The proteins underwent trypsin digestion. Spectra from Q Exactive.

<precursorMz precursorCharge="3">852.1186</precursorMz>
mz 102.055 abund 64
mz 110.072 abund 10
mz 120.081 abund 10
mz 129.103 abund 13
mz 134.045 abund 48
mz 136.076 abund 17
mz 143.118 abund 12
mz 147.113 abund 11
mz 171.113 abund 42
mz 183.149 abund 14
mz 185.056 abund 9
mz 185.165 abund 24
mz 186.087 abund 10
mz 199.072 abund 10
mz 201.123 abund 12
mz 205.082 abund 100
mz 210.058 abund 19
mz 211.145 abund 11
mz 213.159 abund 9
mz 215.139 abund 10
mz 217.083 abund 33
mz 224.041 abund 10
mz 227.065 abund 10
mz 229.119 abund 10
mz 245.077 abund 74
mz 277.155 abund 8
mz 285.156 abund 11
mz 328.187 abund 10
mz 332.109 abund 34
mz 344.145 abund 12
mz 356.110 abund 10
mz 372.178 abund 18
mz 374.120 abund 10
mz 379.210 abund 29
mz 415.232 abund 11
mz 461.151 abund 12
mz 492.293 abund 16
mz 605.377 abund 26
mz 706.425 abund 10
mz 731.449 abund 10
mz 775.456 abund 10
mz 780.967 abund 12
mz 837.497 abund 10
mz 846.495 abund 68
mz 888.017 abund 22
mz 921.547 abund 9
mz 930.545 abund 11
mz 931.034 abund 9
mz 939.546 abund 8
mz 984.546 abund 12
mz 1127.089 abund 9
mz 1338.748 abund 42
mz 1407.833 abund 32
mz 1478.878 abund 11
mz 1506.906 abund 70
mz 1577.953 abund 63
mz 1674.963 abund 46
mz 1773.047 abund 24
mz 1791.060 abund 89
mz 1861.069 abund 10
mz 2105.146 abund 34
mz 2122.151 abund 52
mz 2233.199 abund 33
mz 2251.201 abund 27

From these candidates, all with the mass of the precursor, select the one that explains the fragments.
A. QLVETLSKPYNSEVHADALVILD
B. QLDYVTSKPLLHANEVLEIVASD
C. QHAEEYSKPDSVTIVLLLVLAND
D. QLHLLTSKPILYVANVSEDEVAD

D
The b and y ions that match come to 1 for A, 1 for B, 1 for C and 15 for D.

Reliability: confident, 99%
Peak assignments: y2 = 205.08 | b16 = 1791.06 | internal-ED = 245.08 | b13 = 1506.91 | b15++ = 846.50 | E immonium = 102.06 | b14 = 1577.95 | b19 = 2122.15 | y1 = 134.05 | b15-NH3 = 1674.96 | internal-VA = 171.11 | b19-NH3 = 2105.15 | internal-SED = 332.11 | internal-SE = 217.08 | b20-H2O = 2233.20 | b12 = 1407.83 | b3 = 379.21 | b20 = 2251.20 | b5 = 605.38 | b16-H2O = 1773.05 | Y immonium = 136.08 | b4 = 492.29 | internal-PI-CO = 183.15 | internal-VA-CO = 143.12 | internal-SEDE = 461.15 | internal-EV-CO = 201.12 | internal-DEV = 344.15 | b14-NH3++ = 780.97 | b17-H2O++ = 930.55 | internal-PI = 211.15 | internal-VAN = 285.16 | b6 = 706.43 | internal-LT = 215.14 | b17-NH3 = 1861.07 | H immonium = 110.07 | internal-EV = 229.12 | internal-AN = 186.09 | b15-H2O++ = 837.50 | internal-SE-H2O = 199.07 | internal-ED-H2O = 227.07 | internal-EDE-H2O = 356.11 | internal-EDE = 374.12 | b8 = 921.55 | b17-NH3++ = 931.03 | b17++ = 939.55 | internal-LY = 277.16